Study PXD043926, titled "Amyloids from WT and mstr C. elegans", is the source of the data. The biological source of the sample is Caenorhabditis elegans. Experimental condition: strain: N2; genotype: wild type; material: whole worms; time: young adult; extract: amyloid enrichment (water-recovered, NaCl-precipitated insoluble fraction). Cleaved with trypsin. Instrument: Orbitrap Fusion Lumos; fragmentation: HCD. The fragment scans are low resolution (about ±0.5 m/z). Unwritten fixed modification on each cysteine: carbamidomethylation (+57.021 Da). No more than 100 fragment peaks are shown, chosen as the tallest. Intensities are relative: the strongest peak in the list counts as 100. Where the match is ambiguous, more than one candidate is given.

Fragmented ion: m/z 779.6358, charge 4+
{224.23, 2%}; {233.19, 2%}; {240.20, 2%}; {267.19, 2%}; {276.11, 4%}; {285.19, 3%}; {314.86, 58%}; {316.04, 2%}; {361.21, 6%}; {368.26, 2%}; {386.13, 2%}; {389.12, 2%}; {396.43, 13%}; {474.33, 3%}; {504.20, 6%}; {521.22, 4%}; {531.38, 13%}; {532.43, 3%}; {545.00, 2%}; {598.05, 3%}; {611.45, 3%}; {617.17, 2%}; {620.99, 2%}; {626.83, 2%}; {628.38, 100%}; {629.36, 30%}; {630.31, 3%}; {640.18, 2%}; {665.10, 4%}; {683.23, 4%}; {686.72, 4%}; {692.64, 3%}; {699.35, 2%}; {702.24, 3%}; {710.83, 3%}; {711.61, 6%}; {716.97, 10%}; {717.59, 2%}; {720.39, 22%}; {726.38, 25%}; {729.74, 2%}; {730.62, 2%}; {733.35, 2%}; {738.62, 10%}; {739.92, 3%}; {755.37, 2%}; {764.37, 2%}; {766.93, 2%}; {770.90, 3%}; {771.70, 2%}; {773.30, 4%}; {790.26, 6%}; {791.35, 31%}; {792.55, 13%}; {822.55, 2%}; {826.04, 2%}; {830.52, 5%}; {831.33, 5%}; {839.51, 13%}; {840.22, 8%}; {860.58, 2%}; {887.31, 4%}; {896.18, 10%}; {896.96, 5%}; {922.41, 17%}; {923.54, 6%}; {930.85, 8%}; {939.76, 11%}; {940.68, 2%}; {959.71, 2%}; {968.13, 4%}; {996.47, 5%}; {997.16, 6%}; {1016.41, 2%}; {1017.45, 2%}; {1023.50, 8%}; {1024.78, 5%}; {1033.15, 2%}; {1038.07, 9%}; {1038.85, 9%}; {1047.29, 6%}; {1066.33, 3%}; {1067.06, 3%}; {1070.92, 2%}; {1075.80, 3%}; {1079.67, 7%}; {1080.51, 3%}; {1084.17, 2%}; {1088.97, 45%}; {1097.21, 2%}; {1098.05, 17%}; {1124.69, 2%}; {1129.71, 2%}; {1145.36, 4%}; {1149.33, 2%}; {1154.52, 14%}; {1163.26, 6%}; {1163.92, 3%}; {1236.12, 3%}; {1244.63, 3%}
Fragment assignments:
| m/z | ion |
|---|---|
| 276.11 | b2 |
| 314.86 | y6++ |
| 389.12 | b3 |
| 396.43 | y7++ |
| 474.33 | y4 |
| 504.20 | b4 |
| 531.38 | y5 |
| 532.43 | y5 iso1 |
| 628.38 | y6 |
| 629.36 | y6 iso1 |
| 791.35 | y7 |
| 839.51 | b14++ |
| 896.18 | b15++ |
| 922.41 | y8 |
| 923.54 | y8 iso1 |
| 939.76 | b16++ |
| 968.13 | b17++ |
| 996.47 | b18++ |
| 1023.50 | y9 |
| 1038.07 | b19-H2O++ |
| 1088.97 | b20-H2O++ or b20-NH3++ |
| 1154.52 | b21-NH3++ or b21-H2O++ |
| 1244.63 | b22++ |
Candidate: CDIDIRKDLYANTVLSGGTTMYPGIADR - 99%
Modifications: only the fixed ones | Molecular formula: C133H215N37O45S2 | Calculated mass: 3114.5114 Da | Explained intensity: 55% | Bond coverage: 14 of 27 | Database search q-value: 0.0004 | Residues the ladder does not order: C1-D2, I5-V14, I25-R28